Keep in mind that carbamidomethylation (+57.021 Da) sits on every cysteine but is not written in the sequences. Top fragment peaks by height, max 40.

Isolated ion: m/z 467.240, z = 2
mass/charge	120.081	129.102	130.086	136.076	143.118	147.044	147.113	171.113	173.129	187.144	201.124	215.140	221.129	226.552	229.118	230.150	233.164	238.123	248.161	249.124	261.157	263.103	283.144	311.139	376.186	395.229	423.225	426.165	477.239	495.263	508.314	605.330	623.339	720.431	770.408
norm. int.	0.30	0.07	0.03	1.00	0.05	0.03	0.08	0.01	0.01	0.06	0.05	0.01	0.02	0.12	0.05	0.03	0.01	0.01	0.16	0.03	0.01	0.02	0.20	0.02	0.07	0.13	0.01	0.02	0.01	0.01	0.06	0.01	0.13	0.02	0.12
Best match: YFDIFTK [secure, 99%]
Modifications: none; Elemental formula: C47H64N8O12; Intensity explained: 87%; Cleavages seen: 6 of 6; Neutral mass: 932.465 Da
Fragment annotation:
120.081 → F immonium
129.102 → y1-18
130.086 → y1-17
136.076 → Y immonium
147.113 → y1
201.124 → int(DI-28)
221.129 → int(FT-28)
229.118 → int(DI)
230.150 → y2-18
248.161 → y2
249.124 → int(FT)
263.103 → int(FD)
283.144 → a2
311.139 → b2
376.186 → int(FDI)
395.229 → y3
426.165 → b3
508.314 → y4
605.330 → y5-18
623.339 → y5
770.408 → y6

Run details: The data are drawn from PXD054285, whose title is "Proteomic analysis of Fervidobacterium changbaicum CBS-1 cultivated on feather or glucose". Source organism: Fervidobacterium changbaicum. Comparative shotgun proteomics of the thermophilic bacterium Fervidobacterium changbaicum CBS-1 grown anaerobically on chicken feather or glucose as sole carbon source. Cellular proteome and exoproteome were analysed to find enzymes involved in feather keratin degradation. Digestion protease: trypsin. The spectra were recorded on Orbitrap Exploris 480.